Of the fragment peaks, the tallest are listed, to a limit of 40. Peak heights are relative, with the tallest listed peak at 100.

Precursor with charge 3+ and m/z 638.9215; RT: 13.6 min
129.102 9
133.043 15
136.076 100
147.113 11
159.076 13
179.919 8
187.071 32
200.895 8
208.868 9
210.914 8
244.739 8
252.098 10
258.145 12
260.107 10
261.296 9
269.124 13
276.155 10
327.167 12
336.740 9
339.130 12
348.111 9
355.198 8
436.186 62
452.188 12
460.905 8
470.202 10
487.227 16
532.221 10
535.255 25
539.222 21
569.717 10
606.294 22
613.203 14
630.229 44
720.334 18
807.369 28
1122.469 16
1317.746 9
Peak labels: 147.113 [y1+ +K], 276.155 [y2+ +E], 436.186 [y3+ +C[Carbamidomethyl]], 535.255 [y4+ +V], 606.294 [y5+ +A], 720.334 [y6+ +N], 807.369 [y7+ +S], 1122.469 [y10+ +GEE], 269.124 [b2+ +[Carbamidomethyl]-NP], 470.202 [b4+ +SN], 630.229 [b5+ +C[Carbamidomethyl]], 129.102 [y1-H2O+], 258.145 [y2-H2O+], 252.098 [b2-NH3+], 339.130 [b3-NH3+], 452.188 [b4-H2O+], 613.203 [b5-NH3+], 159.076 [GE-CO internal], 187.071 [GE internal], 260.107 [VC[Carbamidomethyl] internal], 133.043 [C(cam) immonium], 136.076 [Y immonium]
Putative IDs:
1. [Carbamidomethyl]-NPSNC[Carbamidomethyl]YGEESNAVC[Carbamidomethyl]EK, probability 65%

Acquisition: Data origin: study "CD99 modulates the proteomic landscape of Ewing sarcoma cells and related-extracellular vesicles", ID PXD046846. The sample originates from Homo sapiens. Conditions of this sample: strain: TC-71; material: extracellular vesicles from cell culture medium; health: Ewing sarcoma; medium: IMDM with 10% vesicle-depleted fetal bovine serum; time: 24 h conditioning; extract: RIPA lysate, tryptic digest. Peptides were generated by digestion with trypsin. Instrument used: Q Exactive.